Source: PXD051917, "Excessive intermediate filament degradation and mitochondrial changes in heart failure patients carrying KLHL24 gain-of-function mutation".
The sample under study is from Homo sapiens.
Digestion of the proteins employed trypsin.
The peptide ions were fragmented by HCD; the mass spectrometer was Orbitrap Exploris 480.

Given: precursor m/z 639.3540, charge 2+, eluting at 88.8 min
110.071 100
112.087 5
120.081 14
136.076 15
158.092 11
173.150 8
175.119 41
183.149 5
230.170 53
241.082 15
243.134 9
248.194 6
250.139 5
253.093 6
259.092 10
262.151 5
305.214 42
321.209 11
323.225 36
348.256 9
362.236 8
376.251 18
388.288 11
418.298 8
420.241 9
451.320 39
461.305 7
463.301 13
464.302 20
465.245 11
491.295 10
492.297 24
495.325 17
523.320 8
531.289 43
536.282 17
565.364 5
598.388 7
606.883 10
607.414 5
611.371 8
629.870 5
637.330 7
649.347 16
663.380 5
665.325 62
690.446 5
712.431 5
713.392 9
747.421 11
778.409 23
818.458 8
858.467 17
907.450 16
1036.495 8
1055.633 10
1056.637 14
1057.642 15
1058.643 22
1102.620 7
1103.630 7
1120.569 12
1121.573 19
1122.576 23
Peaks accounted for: y1 +R at 175.119, y5 at 531.289, y8 +IVD at 858.467, b1 +[TMTpro]-D at 420.241, b4 +IVD at 747.421, b5 +A at 818.458, y1-NH3 at 158.092, R-NH3 immonium at 112.087, cleaved tag at 305.214
Peptide call: [TMTpro]-DIVDALGDR [high]
Mods: a TMTpro tag on the N-terminus; Calculated monoisotopic mass: 1276.6948 Da; Precursor error: -1.0 ppm; Matched intensity: 18%; Precursor neutral mass: 1276.693 Da